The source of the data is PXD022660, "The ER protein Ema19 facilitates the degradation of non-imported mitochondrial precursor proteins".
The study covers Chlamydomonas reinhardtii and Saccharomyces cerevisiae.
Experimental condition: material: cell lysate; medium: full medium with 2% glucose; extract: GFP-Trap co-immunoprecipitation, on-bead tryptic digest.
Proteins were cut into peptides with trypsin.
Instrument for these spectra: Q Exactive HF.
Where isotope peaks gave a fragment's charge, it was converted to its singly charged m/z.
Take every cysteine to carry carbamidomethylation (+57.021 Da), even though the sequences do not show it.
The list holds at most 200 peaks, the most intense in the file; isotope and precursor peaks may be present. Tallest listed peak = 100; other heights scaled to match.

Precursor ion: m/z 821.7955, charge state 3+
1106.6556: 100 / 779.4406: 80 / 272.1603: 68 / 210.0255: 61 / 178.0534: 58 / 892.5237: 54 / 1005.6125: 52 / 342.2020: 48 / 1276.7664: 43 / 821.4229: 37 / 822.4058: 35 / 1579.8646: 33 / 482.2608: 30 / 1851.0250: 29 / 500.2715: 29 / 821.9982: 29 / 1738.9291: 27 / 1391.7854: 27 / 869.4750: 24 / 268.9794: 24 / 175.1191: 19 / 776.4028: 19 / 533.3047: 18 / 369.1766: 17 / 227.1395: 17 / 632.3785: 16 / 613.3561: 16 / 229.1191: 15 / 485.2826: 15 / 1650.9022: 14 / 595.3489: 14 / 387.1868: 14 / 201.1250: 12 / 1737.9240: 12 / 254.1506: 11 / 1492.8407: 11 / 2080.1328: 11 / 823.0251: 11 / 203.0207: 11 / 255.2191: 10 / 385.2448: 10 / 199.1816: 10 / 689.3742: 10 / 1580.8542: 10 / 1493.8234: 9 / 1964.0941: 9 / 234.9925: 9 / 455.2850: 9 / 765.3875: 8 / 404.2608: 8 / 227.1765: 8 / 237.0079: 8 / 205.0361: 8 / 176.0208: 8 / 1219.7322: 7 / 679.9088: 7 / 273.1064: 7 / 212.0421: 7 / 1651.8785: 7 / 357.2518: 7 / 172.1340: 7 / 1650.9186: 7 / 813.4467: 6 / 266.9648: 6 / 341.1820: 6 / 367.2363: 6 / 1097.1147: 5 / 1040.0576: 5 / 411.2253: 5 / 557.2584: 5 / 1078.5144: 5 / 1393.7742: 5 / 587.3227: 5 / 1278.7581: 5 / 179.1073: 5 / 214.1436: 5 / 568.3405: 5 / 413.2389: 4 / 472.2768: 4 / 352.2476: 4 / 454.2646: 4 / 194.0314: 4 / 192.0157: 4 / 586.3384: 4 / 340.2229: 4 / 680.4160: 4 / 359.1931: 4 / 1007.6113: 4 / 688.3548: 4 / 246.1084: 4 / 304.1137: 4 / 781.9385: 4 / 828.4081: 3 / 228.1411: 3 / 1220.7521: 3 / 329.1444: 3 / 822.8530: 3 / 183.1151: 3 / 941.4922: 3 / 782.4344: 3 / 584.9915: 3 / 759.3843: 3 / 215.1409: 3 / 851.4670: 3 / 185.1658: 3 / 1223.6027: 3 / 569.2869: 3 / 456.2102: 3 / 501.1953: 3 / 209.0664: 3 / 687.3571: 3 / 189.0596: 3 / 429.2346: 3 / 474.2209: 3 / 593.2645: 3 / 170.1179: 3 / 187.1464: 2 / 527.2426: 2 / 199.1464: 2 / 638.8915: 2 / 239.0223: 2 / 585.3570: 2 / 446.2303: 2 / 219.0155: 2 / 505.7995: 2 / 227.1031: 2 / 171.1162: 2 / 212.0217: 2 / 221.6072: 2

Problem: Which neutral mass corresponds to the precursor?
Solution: 2462.365 Da, where the mass equals 3 times (m/z − 1.00728).

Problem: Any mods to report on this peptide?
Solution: Nope.

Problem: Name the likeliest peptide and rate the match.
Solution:
#1 SALLDLLSASTDGLTLIFVETKR (98%)

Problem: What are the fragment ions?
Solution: y1 175.1191; internal LL-CO 199.1816; internal LS 201.1250; internal LT 215.1409; internal LL 227.1765; internal LD 229.1191; internal SAS 246.1084; b3-H2O 254.1506; b3 272.1603; internal STD 304.1137; internal ETK-H2O 341.1820; internal LLD 342.2020; a4 357.2518; internal ETK 359.1931; b4-H2O 367.2363; b4 385.2448; internal TDGL 387.1868; y3 404.2608; internal ALLD 413.2389; internal DLLS 429.2346; internal LLDL 455.2850; a5 472.2768; b5-H2O 482.2608; b5 500.2715; y4 533.3047; a6 585.3570; b6-H2O 595.3489; b6 613.3561; y5 632.3785; y11++ 638.8915; y6 779.4406; y16++ 869.4750; y7 892.5237; y8 1005.6125; y19++ 1040.0576; y9 1106.6556; y10 1219.7322; y11 1276.7664; y12 1391.7854; y13 1492.8407; y14 1579.8646; y15 1650.9022; y16 1737.9240; y17 1851.0250; y18 1964.0941